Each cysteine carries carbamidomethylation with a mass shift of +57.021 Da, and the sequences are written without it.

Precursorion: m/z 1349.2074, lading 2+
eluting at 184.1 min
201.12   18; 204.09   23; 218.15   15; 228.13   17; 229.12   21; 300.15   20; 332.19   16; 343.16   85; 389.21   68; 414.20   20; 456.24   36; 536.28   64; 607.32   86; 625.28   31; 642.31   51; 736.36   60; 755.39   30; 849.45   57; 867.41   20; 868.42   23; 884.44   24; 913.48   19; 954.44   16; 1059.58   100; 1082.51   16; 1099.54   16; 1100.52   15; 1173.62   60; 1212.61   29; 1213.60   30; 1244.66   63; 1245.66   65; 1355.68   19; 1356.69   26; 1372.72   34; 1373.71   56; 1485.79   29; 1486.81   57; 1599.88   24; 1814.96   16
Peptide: DINLGELESQLLQANPILEAFGNAK - 99%
Mass error: -0.7 ppm | Explained intensity: 87% | Protein: Myosin motor domain-containing protein (DPMN_026642, A0A9D4RDQ0) | Residues: 109-133
Peaks accounted for:
y2+	218.15
y3+	332.19
y4+	389.21
y5+	536.28
y6+	607.32
y7+	736.36
y8+	849.45
y10+	1059.58
y11+	1173.62
y12+	1244.66
y13+	1372.72
y14+	1485.79
b2+	229.12
b3+	343.16
b4+	456.24
b6+	642.31
b7+	755.39
b8+	884.44
b11+	1212.61
y13-NH3+	1355.68
b6-NH3+	625.28
b8-NH3+	867.41
b9-NH3+	954.44
b10-NH3+	1082.51
a2+	201.12
internal IN	228.13
internal LGE	300.15
internal NLGE	414.20
b11+ M+1	1213.60
y12+ M+1	1245.66
y13-NH3+ M+1	1356.69
y13+ M+1	1373.71

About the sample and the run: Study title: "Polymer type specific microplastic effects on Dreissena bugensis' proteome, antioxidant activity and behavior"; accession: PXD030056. The biological source of the sample is Dreissena rostriformis bugensis. Sample conditions: material: digestive gland. The digestion used trypsin. MS used: Q Exactive HF-X.